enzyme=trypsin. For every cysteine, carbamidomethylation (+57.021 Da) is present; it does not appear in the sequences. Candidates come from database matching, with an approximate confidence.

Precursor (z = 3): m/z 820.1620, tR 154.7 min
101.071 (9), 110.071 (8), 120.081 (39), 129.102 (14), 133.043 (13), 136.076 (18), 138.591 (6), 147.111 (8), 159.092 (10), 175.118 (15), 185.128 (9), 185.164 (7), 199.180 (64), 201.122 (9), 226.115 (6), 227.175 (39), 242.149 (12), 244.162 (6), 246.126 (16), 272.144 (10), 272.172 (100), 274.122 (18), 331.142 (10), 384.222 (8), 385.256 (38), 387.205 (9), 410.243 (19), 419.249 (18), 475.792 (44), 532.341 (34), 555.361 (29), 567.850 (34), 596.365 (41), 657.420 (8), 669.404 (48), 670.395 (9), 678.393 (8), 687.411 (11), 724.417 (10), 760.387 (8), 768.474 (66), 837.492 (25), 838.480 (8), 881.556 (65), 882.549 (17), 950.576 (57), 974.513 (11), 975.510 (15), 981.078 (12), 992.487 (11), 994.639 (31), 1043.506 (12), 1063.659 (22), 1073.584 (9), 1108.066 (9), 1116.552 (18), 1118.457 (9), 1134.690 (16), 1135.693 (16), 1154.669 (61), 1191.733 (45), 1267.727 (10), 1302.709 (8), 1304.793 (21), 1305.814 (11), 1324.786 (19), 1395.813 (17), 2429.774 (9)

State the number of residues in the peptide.
23 amino acid residues.

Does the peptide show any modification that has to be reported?
No, none.

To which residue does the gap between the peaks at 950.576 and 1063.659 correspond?
The interval measures 113.083 and matches leucine or isoleucine (L/I), residue mass 113.084.

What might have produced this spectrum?
RPAQLASLLLAGICILVNGIIPR
How sure: very strong, 99%

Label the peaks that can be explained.
101.071,imm Q
133.043,imm C(cam)
175.118,y_1
185.128,int LA
199.180,int LL-28
201.122,int SL
227.175,int LL
242.149,int QL
246.126,int IC-28
272.172,y_2
274.122,int IC
331.142,int GIC
384.222,int AQLA
385.256,y_3
387.205,int ICI
410.243,b_8-18^2+
419.249,b_8^2+
475.792,b_9^2+
532.341,b_10^2+
555.361,y_5
567.850,b_11^2+
596.365,b_12^2+
669.404,y_6
724.417,b_7
768.474,y_7
837.492,b_8
881.556,y_8
950.576,b_9
981.078,b_19^2+
994.639,y_9
1063.659,b_10
1134.690,b_11
1135.693,b_11 13C
1154.669,y_10
1191.733,b_12
1304.793,b_13
1324.786,y_12
1395.813,y_13

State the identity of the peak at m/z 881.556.
That peak, m/z 881.556, is y_8: the last 8 residues (LVNGIIPR), charge 1+.

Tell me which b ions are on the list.
b7, b8, b9, b10, b11, b12, b13 and b19.

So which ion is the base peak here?
m/z 272.172 is identified as y_2, representing the last 2 residues (PR), charge 1+.